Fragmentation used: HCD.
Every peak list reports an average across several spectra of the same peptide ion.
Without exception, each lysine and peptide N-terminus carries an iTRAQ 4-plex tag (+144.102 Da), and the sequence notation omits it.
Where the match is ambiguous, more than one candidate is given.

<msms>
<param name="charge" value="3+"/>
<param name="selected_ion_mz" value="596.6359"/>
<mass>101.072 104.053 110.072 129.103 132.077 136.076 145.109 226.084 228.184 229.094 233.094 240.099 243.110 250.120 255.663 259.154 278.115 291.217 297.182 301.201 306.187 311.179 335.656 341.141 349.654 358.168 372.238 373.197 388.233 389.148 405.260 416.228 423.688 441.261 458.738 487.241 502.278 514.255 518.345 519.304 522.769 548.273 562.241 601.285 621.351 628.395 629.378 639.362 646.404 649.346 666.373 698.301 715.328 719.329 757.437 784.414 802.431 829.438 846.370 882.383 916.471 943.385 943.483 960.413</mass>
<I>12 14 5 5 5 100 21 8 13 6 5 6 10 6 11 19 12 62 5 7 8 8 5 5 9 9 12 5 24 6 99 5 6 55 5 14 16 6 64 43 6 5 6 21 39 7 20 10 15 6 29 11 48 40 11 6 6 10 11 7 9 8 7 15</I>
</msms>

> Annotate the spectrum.
101.072 immonium Q | 136.076 immonium Y | 145.109 tag ion | 243.110 internal-NQ | 250.120 internal-YN-28 | 259.154 b1 | 278.115 internal-YN | 291.217 y1 | 372.238 b2 | 388.233 y2-17 | 405.260 y2 | 441.261 b3-98 | 518.345 y3 | 628.395 y4-18 | 629.378 y4-17 | 639.362 b5-98 | 646.404 y4 | 719.329 b5-18 | 757.437 y5-17 | 802.431 b6-98 | 916.471 b7-98

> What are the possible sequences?
NIS[Phospho]PTYNQQLNK
Estimated confidence: near certain

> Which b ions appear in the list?
b1 and b2.